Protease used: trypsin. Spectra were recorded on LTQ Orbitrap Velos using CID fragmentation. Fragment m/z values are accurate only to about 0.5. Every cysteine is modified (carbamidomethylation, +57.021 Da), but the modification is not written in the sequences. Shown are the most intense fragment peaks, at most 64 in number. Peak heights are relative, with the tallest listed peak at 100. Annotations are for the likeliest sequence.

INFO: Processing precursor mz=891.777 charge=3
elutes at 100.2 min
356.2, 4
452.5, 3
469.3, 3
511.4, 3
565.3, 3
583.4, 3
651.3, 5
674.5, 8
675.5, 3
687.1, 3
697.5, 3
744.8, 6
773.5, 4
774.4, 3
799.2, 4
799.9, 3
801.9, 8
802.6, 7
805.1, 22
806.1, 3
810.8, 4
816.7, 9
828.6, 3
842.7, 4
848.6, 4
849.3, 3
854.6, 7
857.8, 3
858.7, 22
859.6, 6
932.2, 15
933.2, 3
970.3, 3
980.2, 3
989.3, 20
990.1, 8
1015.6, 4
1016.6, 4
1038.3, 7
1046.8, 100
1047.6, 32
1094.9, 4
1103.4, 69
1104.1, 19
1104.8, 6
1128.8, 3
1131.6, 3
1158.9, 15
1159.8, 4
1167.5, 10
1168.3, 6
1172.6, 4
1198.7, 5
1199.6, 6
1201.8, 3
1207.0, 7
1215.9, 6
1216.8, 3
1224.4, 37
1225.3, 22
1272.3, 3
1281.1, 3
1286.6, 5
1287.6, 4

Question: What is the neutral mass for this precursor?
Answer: The m/z less the proton mass (1.00728), all multiplied by 3, is 2672.309 Da.

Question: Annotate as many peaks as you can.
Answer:
y4	511.4
y5 +Y	674.5
y8 +QNV	1015.6
y13^2	801.9
y14^2 +L	858.7
y15^2 +F	932.2
y16^2 +N	989.3
y17^2 +D	1046.8
y18^2 +I	1103.4
y19^2 +Q	1167.5
y20^2 +N	1224.4
y20^3	816.7
b4	469.3
b6 +ID	697.5
y3-H2O	356.2
y5 iso1	675.5

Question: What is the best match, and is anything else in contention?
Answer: ILNQIDNFLDDEDIQNVYHNLK (99%)

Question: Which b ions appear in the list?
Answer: b4 and b6.

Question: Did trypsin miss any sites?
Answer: Count: 0.

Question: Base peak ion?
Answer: m/z 1046.8 is assigned as y17^2, that is, the last 17 residues (DNFLDDEDIQNVYHNLK), charge 2+.